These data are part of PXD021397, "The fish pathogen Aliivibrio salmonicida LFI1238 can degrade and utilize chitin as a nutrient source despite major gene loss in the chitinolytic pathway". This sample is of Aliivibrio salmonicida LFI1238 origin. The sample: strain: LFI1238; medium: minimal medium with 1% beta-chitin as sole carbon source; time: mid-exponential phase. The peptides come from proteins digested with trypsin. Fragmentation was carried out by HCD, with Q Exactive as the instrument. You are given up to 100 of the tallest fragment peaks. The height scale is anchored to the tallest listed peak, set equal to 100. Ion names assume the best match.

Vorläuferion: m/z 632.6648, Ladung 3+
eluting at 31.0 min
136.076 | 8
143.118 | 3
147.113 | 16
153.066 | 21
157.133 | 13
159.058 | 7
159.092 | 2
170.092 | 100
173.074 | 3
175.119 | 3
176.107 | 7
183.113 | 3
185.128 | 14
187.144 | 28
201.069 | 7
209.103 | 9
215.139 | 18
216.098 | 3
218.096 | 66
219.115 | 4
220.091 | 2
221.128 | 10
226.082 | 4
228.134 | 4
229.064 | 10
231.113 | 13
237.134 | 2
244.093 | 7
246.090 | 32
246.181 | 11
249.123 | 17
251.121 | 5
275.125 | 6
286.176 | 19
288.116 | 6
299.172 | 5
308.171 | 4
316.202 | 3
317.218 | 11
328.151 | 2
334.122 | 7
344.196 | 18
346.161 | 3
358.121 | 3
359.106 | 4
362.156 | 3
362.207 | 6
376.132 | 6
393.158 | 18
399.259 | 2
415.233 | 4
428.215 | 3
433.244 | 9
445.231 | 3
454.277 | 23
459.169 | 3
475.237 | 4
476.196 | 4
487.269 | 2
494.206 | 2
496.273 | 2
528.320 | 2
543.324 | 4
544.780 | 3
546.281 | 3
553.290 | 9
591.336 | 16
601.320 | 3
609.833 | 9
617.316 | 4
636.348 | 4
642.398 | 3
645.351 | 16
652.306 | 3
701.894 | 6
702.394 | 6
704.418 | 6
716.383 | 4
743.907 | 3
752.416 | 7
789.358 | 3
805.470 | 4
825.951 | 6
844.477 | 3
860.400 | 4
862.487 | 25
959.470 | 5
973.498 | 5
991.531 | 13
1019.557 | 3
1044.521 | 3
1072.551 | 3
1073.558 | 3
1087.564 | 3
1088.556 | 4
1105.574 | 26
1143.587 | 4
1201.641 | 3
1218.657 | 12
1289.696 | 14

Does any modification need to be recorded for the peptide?
Modifications to report: none.

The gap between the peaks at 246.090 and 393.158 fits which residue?
Taking the difference yields 147.068, in agreement with phenylalanine (F), residue mass 147.068.

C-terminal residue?
Lysine, written K.

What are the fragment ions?
y1 at 147.113; y2 at 246.181; y3 at 317.218; y4 at 454.277; y5 at 591.336; y6 at 704.418; y7 at 805.470; y8 at 862.487; y9 at 991.531; y9(2+) at 496.273; y10 at 1105.574; y10(2+) at 553.290; y11 at 1218.657; y11(2+) at 609.833; y12 at 1289.696; y12(2+) at 645.351; y13(2+) at 701.894; y14(2+) at 752.416; y15(2+) at 825.951; b2 at 246.090; b3 at 393.158; b4 at 494.206; y6-17(2+) at 344.196; y8-18 at 844.477; y9-18(2+) at 487.269; y10-18 at 1087.564; y10-17 at 1088.556; y10-17(2+) at 544.780; y11-17 at 1201.641; y11-17(2+) at 601.320; y12-18(2+) at 636.348; y14-17(2+) at 743.907; b2-17 at 229.064; b3-17 at 376.132; b4-18 at 476.196; a2 at 218.096; internal-IA-28 at 157.133; internal-IA at 185.128; internal-TI-28 at 187.144; internal-HA at 209.103; internal-TI at 215.139; internal-NE-28 at 216.098; internal-FT-28 at 221.128; internal-NE-18 at 226.082; internal-LN at 228.134; internal-FT-18 at 231.113; internal-NE at 244.093; internal-FT at 249.123; internal-HH at 275.125; internal-TIA at 286.176; internal-EGT at 288.116; internal-ALN at 299.172; internal-HAV at 308.171; internal-HHA at 346.161; internal-FTI at 362.207; internal-TIAL at 399.259; internal-ALNE at 428.215; internal-FTIA at 433.244; internal-HHAV at 445.231; y13(2+) M+1 at 702.394

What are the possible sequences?
NMFTIALNEGTLHHAVK
ID confidence: 99%
Competing matches: none found